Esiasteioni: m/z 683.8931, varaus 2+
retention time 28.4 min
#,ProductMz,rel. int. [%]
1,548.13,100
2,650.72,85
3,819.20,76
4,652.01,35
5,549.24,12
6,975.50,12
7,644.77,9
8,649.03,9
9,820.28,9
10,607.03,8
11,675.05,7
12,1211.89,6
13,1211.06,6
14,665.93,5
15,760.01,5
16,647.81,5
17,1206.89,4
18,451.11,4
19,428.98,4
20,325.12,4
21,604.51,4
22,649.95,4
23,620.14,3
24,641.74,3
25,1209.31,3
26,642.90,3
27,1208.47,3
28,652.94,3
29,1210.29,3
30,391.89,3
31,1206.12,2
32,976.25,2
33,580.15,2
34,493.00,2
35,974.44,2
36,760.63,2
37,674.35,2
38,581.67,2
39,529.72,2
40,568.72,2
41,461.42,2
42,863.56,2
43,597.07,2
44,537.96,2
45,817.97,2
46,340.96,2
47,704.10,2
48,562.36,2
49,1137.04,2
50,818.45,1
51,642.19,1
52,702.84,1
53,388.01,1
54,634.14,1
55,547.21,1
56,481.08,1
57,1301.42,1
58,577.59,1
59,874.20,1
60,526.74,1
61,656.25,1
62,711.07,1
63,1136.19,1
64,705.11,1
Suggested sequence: [TMTpro]-STNPDPK[TMTpro] - high
Molecular formula: C47[13C]14H101N11[15N]4O19
Precursor error: -2.4 ppm
Share of listed intensity explained: 45%
Measured neutral mass: 1365.772 Da
Specificity: one end was not made by the enzyme
Ion assignments: y1+ +K[TMTpro] at 451.11, y2+ +P at 548.13, y6+ at 975.50, b1+ +[TMTpro]-S at 391.89, b3+ +TN at 607.03, b5+ +PD at 819.20, y2+ M+1 at 549.24, b5+ M+1 at 820.28

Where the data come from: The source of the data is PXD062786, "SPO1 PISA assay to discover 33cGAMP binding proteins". The analysed material came from Bacillus phage SPO1. Experimental condition: material: phage-infected cell lysate; extract: soluble protein after heat treatment (PISA); multiplexed conditions: buffer control, 3′3′-cGAMP 200 µM, 3′3′-cGG 200 µM; heat gradient 48–58 °C. Enzyme: trypsin. Mass spectrometer: Orbitrap Eclipse. Fragmentation method: CID. Expect fragment mass errors of up to 0.5 m/z.